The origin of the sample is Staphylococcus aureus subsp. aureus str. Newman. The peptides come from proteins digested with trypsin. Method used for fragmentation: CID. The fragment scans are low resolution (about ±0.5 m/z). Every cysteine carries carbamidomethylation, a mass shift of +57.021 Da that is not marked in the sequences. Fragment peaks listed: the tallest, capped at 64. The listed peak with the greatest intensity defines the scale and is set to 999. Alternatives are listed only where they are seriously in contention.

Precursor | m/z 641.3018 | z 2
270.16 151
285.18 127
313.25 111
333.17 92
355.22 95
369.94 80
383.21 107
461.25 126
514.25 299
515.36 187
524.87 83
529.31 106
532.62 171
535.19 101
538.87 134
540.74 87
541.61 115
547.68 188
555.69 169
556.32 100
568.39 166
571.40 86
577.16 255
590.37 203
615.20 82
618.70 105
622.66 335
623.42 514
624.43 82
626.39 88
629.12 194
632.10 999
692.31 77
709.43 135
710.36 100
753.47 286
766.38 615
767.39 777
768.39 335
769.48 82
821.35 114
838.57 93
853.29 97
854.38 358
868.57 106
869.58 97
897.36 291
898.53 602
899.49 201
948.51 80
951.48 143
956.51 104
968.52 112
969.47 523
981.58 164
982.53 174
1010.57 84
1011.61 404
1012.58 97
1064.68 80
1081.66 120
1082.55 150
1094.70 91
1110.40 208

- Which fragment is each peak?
  461.25 y(3) +FER[Label:13C(6)15N(4)]; 590.37 y(4) +E; 753.47 y(5) +Y; 854.38 y(6) +T; 969.47 y(7) +D; 1082.55 y(8) +L; 313.25 b(4); 529.31 b(6) +DT; 692.31 b(7) +Y; 821.35 b(8) +E; 968.52 b(9) +F; 1064.68 y(8)-H2O; 285.18 a(4); 632.10 prec-H2O 2+

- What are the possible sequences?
  GAALDTYEFER[Label:13C(6)15N(4)]
Probability: 99%
Not ruled out: nothing close